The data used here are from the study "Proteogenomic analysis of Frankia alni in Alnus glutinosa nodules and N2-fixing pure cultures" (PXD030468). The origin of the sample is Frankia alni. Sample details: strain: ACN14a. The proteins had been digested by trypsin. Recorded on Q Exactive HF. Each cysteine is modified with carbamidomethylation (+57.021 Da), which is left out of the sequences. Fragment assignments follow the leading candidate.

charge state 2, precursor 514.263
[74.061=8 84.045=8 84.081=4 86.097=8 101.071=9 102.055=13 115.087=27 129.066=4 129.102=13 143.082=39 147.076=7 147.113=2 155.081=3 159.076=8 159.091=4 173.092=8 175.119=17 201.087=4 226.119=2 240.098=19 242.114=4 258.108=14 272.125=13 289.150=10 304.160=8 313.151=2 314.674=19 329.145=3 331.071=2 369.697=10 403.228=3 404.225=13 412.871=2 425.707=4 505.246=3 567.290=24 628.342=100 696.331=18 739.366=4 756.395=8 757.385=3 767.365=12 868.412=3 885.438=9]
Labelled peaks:
175.119: y1 +R
304.160: y2 +E
403.228: y3 +V
628.342: y5 +PQ
314.674: y5^2
756.395: y6 +Q
885.438: y7 +E
143.082: b2 +AA
272.125: b3 +E
739.366: y6-NH3
369.697: y6-H2O^2
868.412: y7-NH3
115.087: a2
173.092: int(AE-CO)
201.087: int(AE)
226.119: int(QP)
240.098: int(EQ-H2O)
258.108: int(EQ)
329.145: int(AEQ)
84.045: E-H2O immonium
101.071: Q immonium
102.055: E immonium
First choice: AAEQPQVER
Conf.: 99%
Elemental formula: C42H70N14O16
Backbone bonds with an ion: 6 of 8
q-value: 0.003
Precursor neutral mass: 1026.511 Da
Stretches of unproven order: P5-Q6